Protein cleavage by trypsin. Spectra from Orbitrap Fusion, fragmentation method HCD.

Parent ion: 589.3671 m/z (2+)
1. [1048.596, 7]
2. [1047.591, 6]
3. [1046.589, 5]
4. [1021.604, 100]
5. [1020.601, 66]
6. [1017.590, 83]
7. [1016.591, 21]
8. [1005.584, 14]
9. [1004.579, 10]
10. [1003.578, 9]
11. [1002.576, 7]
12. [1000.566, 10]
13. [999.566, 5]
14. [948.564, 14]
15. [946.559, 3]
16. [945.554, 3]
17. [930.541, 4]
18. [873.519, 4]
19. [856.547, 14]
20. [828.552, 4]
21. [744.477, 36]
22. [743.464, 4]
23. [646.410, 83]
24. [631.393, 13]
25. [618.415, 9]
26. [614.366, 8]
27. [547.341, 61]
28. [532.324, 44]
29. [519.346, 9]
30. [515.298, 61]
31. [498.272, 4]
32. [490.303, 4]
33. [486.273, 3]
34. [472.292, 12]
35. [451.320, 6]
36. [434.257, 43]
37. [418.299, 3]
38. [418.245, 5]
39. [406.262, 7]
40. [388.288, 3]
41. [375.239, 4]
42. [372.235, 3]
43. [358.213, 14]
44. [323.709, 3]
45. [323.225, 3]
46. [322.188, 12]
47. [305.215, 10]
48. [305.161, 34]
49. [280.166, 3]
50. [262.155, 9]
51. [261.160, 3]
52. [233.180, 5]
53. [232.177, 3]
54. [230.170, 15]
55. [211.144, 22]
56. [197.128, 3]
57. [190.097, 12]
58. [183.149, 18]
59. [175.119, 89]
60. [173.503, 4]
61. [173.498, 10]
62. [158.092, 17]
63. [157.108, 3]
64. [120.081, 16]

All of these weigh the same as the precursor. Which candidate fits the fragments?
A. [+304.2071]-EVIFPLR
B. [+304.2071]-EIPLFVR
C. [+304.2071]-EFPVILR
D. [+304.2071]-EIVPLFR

Selected: D, [+304.2071]-EIVPLFR. Matched b and y ions per candidate: 5 for A, 5 for B, 3 for C and 10 for D.

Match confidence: very strong
Annotated peaks: imm. F = 120.081; y1-H2O+ = 157.108; y1-NH3+ = 158.092; y1+ = 175.119; int PL-CO = 183.149; int VP = 197.128; int PL = 211.144; int LF = 261.160; y2-NH3+ = 305.161; cleaved tag = 305.215; y2+ = 322.188; int PLF = 358.213; a1+ = 406.262; y3-NH3+ = 418.245; b1+ = 434.257; y4-NH3+ = 515.298; a2+ = 519.346; y4+ = 532.324; b2+ = 547.341; y5-NH3+ = 614.366; a3+ = 618.415; y5+ = 631.393; b3+ = 646.410; b4+ = 743.464; y6+ = 744.477; a5+ = 828.552; b5+ = 856.547